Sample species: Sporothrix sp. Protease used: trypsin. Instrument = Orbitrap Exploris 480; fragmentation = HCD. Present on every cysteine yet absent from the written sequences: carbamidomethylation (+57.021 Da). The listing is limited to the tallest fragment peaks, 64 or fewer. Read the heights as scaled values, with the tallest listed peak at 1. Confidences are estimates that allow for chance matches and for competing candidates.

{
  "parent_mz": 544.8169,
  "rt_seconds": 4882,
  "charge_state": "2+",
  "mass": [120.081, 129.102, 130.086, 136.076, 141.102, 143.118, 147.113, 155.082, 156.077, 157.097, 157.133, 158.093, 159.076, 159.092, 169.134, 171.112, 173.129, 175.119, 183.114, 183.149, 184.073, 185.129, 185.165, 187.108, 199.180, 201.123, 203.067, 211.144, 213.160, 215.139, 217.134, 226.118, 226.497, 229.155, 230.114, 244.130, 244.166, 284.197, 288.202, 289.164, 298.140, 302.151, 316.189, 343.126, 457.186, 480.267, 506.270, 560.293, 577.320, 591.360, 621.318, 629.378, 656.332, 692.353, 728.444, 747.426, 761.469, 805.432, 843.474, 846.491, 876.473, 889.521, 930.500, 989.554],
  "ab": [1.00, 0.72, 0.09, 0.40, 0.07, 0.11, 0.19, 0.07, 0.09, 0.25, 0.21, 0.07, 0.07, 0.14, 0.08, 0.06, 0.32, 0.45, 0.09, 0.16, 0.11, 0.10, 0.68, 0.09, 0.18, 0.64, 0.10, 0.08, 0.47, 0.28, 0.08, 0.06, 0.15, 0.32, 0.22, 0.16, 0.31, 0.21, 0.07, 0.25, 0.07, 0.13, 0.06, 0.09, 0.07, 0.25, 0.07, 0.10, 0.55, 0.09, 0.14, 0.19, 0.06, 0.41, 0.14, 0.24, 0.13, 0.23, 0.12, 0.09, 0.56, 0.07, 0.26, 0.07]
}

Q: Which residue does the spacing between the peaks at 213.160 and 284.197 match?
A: The observed gap, 71.037, agrees with the residue mass of alanine (A), 71.037.

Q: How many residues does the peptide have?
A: Its length is 9 residues.

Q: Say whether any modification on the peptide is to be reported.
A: Modifications to report: none.

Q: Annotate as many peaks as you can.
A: 136.076 immonium Y, 159.092 immonium W, 185.165 a2, 213.160 b2, 284.197 b3, 302.151 y2, 621.318 y4, 692.353 y5, 805.432 y6, 876.473 y7, 989.554 y8

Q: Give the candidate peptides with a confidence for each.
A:
  VLAIAYRPW (very strong)

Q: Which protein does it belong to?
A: Potassium/sodium eff (cta3, A0ABP0ATV3, Sporothrix eucalyptigena), residues 578 to 586 (not unique: other genes encoding it, 1).

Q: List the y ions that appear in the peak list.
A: y2, y4, y5, y6, y7 and y8.